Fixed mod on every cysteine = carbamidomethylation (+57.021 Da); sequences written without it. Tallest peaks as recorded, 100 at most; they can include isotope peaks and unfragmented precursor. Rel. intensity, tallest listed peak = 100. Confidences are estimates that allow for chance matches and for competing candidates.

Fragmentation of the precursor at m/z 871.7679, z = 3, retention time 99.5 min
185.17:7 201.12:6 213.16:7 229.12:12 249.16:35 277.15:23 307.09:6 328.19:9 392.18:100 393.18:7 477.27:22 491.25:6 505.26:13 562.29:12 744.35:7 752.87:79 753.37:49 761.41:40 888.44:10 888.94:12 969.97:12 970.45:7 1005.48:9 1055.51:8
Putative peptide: LYDIVAYGVDPETSTIDMAEVRR
How sure: strong
Formula: C114H181N29O39S
Mass error: +1.0 ppm
Explained intensity: 93%
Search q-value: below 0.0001
Order not shown by the fragments: L1-Y2, G8-D10, P11-D17, M18-R23
Assigned peaks: 185.17 [internal IV-CO], 201.12 [internal DI-CO], 213.16 [internal IV], 229.12 [internal DI], 249.16 [a2], 277.15 [b2], 328.19 [internal DIV], 392.18 [b3], 393.18 [b3 isotope], 477.27 [a4], 491.25 [internal YDIV], 505.26 [b4], 744.35 [y13-NH3^2], 752.87 [y13^2], 753.37 [y13^2 isotope], 761.41 [y6], 888.44 [y16^2], 888.94 [y16^2 isotope], 969.97 [y17^2], 1005.48 [y18^2]

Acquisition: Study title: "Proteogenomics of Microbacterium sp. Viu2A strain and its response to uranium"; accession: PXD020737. The sample was obtained from Microbacterium sp. Experimental condition: strain: Viu2A. The peptides result from digestion with trypsin. Source instrument: Q Exactive HF.